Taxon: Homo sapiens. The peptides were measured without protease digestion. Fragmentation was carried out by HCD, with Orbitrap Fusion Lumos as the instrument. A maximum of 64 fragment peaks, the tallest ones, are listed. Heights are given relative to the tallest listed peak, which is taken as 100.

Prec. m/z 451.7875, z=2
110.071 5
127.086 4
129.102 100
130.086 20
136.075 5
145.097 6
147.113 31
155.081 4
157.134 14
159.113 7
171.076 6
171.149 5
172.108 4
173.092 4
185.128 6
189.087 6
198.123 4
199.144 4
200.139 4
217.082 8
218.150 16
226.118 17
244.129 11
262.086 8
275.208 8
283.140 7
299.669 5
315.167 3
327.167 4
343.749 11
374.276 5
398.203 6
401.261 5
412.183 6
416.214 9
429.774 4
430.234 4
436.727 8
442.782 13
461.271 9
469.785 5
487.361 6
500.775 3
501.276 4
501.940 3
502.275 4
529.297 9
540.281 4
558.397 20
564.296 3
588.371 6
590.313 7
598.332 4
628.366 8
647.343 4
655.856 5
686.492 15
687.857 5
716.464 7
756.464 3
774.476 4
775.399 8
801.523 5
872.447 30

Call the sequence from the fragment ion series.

The neutral mass of the precursor (m/z 451.7875, 2+) is 901.560 Da.

The y ladder begins at 19.018 (water plus a proton) and is read from the C-terminus:
y1 147.113: +128.095 = K
y2 275.208: +128.095 = K
y3 374.276: +99.068 = V
y4 487.361: +113.085 = L/I
y5 558.397: +71.036 = A
y6 686.492: +128.095 = K
y7 801.523: +115.031 = D
Gap between the last y ion and the whole peptide (MH+): 101.04 = T

b ions in order from the N-terminus, measured from a proton (1.007):
b2 217.082: +216.075 = a gap, perhaps C + L/I, or D + T, or E + S
b4 416.214: +199.132 = a gap, perhaps A + K
b5 529.297: +113.083 = L/I
b6 628.366: +99.069 = V
b7 756.464: +128.098 = K
Gap from the last b ion to MH+ - H2O: 128.09 = K

With a calculated mass of 901.560 Da, TDKAIVKK is the matched peptide. The mass differences alone cannot distinguish L from I.

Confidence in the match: 99%
Assigned peaks: [(129.102, "y1-H2O"), (130.086, "y1-NH3"), (147.113, "y1"), (189.087, "a2"), (217.082, "b2"), (275.208, "y2"), (315.167, "int(DKA)"), (327.167, "b3-H2O"), (343.749, "y6^2"), (374.276, "y3"), (398.203, "b4-H2O"), (401.261, "y7^2"), (416.214, "b4"), (442.782, "prec-H2O^2"), (487.361, "y4"), (529.297, "b5"), (558.397, "y5"), (628.366, "b6"), (686.492, "y6"), (756.464, "b7"), (801.523, "y7")]